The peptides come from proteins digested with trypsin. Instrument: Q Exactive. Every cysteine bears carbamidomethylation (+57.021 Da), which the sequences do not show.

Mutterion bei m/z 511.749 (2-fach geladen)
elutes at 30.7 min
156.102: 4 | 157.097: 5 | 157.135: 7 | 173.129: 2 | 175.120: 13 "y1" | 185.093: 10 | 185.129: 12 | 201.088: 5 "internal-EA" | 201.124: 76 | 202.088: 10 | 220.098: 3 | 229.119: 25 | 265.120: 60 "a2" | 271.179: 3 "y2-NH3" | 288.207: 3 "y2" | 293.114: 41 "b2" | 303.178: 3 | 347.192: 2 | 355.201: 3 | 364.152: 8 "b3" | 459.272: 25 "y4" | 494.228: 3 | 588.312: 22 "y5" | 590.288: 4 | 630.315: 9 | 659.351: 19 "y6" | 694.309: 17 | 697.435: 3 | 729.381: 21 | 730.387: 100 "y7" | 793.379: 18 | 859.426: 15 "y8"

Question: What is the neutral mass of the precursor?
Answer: It is 1021.483 Da, since (m/z − 1.00728) × 2 gives that value.

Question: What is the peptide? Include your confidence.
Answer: YEAAEGNLR
Certainty: 0.99

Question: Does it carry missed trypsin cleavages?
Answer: No.

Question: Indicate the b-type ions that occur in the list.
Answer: b2 and b3.